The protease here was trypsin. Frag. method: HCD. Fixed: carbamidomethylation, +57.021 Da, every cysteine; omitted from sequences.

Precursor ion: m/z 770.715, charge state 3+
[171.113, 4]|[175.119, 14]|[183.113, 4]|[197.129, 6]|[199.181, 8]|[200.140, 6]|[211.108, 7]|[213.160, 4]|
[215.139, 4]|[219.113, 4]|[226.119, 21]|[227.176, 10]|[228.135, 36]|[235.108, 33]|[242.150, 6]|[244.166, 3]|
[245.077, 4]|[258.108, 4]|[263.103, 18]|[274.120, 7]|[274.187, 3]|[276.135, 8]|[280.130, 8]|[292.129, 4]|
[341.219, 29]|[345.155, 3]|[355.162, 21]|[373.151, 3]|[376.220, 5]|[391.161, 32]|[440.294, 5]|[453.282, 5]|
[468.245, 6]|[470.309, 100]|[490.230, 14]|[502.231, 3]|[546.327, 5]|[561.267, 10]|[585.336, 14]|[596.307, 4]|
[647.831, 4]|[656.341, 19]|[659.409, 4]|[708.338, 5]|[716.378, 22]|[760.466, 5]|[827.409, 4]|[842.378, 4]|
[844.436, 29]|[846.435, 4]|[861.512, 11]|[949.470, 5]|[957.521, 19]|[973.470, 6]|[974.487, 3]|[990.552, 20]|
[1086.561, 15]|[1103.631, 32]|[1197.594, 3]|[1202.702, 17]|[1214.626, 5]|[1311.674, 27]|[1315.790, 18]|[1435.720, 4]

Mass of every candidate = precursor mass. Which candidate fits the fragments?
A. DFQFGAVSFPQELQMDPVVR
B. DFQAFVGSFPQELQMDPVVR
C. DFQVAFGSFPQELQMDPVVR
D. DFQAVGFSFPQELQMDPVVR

Choose C, DFQVAFGSFPQELQMDPVVR.

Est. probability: 0.99
What each peak is: 470.309 (y4+); 228.135 (internal QV); 235.108 (a2+); 391.161 (b3+); 844.436 (y7+); 1311.674 (y11+); 716.378 (y6+); 355.162 (internal PQE); 226.119 (internal PQ); 656.341 (y11++); 957.521 (y8+); 263.103 (b2+); 1086.561 (y9+); 175.119 (y1+); 490.230 (b4+); 585.336 (y5+); 561.267 (b5+); 276.135 (internal FQ); 274.120 (internal FGS-H2O); 468.245 (internal PQEL); 200.140 (internal QV-CO); 242.150 (internal LQ); 197.129 (internal PV); 453.282 (y4-NH3+); 708.338 (b6+); 1214.626 (y10+); 647.831 (y11-NH3++); 596.307 (internal PQELQ); 292.129 (internal FGS); 827.409 (y7-NH3+); 219.113 (internal AF); 258.108 (internal QE); 171.113 (internal VA); 373.151 (b3-H2O+); 274.187 (y2+); 1197.594 (y10-NH3+); 502.231 (internal FPQE)